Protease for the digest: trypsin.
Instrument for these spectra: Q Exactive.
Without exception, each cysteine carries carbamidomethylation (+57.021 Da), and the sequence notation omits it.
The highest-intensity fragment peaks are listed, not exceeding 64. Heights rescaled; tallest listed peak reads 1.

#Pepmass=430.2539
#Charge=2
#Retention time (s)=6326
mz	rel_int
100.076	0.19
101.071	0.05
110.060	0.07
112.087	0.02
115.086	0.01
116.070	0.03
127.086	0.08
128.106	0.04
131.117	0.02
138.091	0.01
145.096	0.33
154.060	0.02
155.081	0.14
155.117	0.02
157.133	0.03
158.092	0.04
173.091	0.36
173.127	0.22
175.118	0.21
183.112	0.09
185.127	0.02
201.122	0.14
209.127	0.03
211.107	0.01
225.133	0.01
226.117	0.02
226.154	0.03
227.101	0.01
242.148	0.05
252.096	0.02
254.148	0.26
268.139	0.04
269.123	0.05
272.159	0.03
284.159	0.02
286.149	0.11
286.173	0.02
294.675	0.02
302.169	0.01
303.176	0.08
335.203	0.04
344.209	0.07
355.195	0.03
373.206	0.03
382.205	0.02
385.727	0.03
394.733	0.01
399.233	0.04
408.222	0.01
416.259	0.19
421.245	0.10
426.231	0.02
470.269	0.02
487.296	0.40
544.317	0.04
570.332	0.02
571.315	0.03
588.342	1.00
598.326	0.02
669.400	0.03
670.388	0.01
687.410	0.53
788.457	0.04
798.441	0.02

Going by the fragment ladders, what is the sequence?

Precursor: m/z 430.2539; charge: 2+; neutral mass: 858.493 Da.

y series, C-terminal residue first, counted from water plus a proton (19.018):
y1 175.118: +156.100 = R
y2 303.176: +128.058 = Q
y3 416.259: +113.083 = L/I
y4 487.296: +71.037 = A
y5 588.342: +101.046 = T
y6 687.410: +99.068 = V
y7 788.457: +101.047 = T
Whole peptide (MH+) minus the last y ion: 71.04 = A

In the b series, reading runs from the N-terminus and begins at a proton (1.007):
b2 173.091: +172.084 = maybe A + T; order not shown
b3 272.159: +99.068 = V
b4 373.206: +101.047 = T

The matching peptide is ATVTALQR; 858.492 Da is its calculated mass. Note that the steps do not separate L from I.

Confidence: secure
Fragment annotation: imm(Q) at 101.071, imm(R-NH3) at 112.087, a2 at 145.096, b2-H2O at 155.081, internal-AL-CO at 157.133, y1-NH3 at 158.092, b2 at 173.091, internal-TV-CO at 173.127, y1 at 175.118, internal-TV-H2O at 183.112, internal-AL at 185.127, internal-TV at 201.122, internal-LQ at 242.148, b3-H2O at 254.148, b3 at 272.159, internal-TVT-H2O at 284.159, y2-NH3 at 286.149, internal-TAL at 286.173, y5++ at 294.675, internal-TVT at 302.169, y2 at 303.176, y6-H2O++ at 335.203, y6++ at 344.209, b4-H2O at 355.195, b4 at 373.206, y7-H2O++ at 385.727, y7++ at 394.733, y3-NH3 at 399.233, y3 at 416.259, precursor-H2O++ at 421.245, b5-H2O at 426.231, y4-NH3 at 470.269, y4 at 487.296, y5-H2O at 570.332, y5-NH3 at 571.315, y5 at 588.342, y6-H2O at 669.400, y6-NH3 at 670.388, y6 at 687.410, y7 at 788.457